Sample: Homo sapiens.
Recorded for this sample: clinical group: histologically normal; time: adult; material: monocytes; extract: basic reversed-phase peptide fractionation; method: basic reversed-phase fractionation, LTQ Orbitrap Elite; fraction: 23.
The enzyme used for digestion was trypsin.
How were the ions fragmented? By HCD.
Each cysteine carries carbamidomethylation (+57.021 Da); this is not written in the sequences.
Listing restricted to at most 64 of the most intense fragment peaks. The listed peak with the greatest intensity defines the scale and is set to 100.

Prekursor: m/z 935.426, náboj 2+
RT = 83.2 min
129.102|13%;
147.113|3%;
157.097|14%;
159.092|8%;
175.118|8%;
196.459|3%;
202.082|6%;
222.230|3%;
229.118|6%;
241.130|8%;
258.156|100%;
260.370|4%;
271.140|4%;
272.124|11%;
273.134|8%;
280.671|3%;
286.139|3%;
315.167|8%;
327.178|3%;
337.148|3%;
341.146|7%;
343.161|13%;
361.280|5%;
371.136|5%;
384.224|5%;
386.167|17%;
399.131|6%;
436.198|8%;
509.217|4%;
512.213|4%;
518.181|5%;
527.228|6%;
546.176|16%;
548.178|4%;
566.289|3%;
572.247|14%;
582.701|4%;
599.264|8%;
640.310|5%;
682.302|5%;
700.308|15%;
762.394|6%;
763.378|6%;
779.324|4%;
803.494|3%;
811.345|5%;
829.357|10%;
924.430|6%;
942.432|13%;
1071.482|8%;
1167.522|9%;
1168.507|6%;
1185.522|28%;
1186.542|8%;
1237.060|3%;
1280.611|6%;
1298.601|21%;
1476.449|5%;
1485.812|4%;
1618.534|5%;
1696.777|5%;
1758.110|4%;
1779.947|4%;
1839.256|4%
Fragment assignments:
258.156	y2-18
1185.522	y9
1298.601	y10
386.167	b3
700.308	y5
572.247	b4
157.097	b1
942.432	y7
129.102	a1
272.124	b2
829.357	y6
1167.522	y9-18
175.118	y1
159.092	immonium W
1071.482	y8
599.264	y4
436.198	y3
1280.611	y10-18
1168.507	y9-17
924.430	y7-18
682.302	y5-18
811.345	y6-18
Interpretation: [+43.0058]-LDNWLNELETYCTR, 0.99
Modifications: carbamylation on the N-terminus
Chemical formula: C80H120N22O28S
Monoisotopic mass: 1868.8363 Da
Intensity explained: 60%
Source protein: Ras-related protein Rab-18 (RAB18, Q9NP72)
Protein positions: 99-112
Taxon: Homo sapiens
Neutral mass: 1868.837 Da
Order taken from the database: C12-T13